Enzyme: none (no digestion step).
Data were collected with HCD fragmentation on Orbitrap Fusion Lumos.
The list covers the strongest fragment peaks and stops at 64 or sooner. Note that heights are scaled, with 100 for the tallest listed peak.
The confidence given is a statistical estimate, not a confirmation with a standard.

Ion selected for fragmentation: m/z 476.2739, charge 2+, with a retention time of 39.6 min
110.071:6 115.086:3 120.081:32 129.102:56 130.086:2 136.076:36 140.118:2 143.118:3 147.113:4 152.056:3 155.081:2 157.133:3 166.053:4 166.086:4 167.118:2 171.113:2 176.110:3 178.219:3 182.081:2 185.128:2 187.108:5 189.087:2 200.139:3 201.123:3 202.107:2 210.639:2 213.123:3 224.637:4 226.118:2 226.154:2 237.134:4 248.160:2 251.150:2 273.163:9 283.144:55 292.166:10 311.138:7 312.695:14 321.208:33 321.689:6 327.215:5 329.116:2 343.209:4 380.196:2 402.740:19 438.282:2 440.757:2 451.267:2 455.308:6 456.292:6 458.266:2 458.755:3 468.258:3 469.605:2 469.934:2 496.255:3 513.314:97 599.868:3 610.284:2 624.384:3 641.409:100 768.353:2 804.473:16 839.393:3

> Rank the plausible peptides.
FYKGIRPA
Confidence: near certain, 99%

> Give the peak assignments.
{"120.081": "immonium F", "136.076": "immonium Y", "143.118": "internal-GI-CO", "171.113": "internal-GI", "187.108": "y2", "283.144": "a2", "292.166": "internal-YK", "311.138": "b2", "312.695": "y6-NH3++", "321.208": "y6++", "327.215": "internal-GIR", "343.209": "y3", "402.740": "y7++", "438.282": "y4-H2O", "455.308": "internal-KGIR", "456.292": "y4", "468.258": "a4", "496.255": "b4", "513.314": "y5", "624.384": "y6-NH3", "641.409": "y6", "804.473": "y7"}

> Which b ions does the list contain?
b2 and b4.

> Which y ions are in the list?
y2, y3, y4, y5, y6 and y7.

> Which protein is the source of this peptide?
ATP synthase F(1) complex subunit alpha, mitochondrial (ATP5F1A, P25705), residues 400 to 407.